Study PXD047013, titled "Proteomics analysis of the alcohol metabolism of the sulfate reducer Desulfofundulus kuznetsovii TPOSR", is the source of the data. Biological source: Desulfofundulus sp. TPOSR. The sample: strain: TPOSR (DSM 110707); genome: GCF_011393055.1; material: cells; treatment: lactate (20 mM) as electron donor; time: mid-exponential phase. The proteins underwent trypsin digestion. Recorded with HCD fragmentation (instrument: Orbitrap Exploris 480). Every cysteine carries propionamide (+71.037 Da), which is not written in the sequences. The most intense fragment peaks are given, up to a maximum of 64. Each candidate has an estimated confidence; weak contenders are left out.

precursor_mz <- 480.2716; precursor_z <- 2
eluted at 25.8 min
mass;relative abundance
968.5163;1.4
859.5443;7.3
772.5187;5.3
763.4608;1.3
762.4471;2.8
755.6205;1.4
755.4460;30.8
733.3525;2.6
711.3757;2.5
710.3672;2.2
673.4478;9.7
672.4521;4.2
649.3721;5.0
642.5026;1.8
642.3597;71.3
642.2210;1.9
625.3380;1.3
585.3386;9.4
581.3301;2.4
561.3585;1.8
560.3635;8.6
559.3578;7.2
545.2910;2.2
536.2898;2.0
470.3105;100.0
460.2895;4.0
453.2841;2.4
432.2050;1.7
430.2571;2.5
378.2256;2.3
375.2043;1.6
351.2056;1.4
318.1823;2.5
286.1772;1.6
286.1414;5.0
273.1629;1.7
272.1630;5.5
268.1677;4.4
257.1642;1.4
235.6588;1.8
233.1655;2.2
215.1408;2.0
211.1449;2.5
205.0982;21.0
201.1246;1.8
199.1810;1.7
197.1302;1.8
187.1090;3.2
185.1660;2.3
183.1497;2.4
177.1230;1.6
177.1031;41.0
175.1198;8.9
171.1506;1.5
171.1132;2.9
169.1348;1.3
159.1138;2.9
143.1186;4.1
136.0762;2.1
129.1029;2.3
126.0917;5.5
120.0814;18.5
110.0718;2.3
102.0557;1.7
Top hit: GFIGDPVVR
How sure: secure
Chemical formula: C44H70N12O12 | Matched intensity: 71% | Bonds covered: 5 of 8 | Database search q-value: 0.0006 | Neutral mass: 958.529 Da | Stretches of unproven order: G1-F2, P6-V8
Ion assignments:
470.3105 y4
642.3597 y6
177.1031 a2
755.4460 y7
205.0982 b2
120.0814 immonium F
585.3386 y5
175.1198 y1
286.1414 int(IGD)
143.1186 int(IG-CO)
171.1132 int(IG)
318.1823 b3
453.2841 y4-NH3
378.2256 y7++
197.1302 int(PV)
235.6588 y4++
375.2043 b4
257.1642 y2-NH3
169.1348 int(PV-CO)
625.3380 y6-NH3